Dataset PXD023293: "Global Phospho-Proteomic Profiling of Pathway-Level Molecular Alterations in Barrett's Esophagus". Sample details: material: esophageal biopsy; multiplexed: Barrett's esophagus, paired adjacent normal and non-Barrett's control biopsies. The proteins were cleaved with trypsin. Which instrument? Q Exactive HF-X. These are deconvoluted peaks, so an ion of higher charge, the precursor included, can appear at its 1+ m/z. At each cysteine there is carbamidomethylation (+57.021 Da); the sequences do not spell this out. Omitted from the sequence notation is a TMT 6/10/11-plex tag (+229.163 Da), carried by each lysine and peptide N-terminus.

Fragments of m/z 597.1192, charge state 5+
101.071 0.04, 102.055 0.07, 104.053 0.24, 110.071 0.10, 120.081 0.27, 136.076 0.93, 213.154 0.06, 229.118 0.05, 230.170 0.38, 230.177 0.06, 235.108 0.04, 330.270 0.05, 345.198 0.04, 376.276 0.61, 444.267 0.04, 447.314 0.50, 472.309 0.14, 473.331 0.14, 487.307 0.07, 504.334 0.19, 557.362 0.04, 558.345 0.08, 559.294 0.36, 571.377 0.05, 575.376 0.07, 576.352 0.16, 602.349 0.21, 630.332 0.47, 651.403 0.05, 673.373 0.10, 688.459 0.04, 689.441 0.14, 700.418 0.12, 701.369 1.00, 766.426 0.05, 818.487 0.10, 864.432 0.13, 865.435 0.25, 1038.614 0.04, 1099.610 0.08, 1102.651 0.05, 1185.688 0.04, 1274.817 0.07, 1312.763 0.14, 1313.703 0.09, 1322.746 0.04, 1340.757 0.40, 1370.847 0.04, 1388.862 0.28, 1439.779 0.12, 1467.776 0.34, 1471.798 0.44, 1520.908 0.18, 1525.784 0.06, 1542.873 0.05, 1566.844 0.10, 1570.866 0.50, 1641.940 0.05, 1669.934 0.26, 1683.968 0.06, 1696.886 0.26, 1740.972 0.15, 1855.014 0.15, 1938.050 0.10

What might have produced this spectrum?
ASEDLKTHMVVANTMEDFQK (prob. 0.99)

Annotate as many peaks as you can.
101.071 (imm(Q)), 102.055 (imm(E)), 104.053 (imm(M)), 110.071 (imm(H)), 120.081 (imm(F)), 230.170 (whole tag), 376.276 (y1), 487.307 (y2-NH3), 504.334 (y2), 602.349 (b7^2+), 651.403 (y3), 766.426 (y4), 1102.651 (b6), 1185.688 (b7-H2O), 1312.763 (a8), 1322.746 (b8-H2O), 1340.757 (b8), 1471.798 (b9), 1542.873 (a10), 1570.866 (b10), 1641.940 (a11), 1669.934 (b11), 1740.972 (b12), 1855.014 (b13), 1938.050 (b14-H2O)

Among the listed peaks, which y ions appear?
y1, y2, y3 and y4.

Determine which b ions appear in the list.
b6, b7, b8, b9, b10, b11, b12 and b13.

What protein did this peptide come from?
Bifunctional glutamate/proline--tRNA ligase (EPRS1, P07814), residues 1416 to 1435.

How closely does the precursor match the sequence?
By calculation the m/z is 597.1194, which means an error of -0.4 ppm.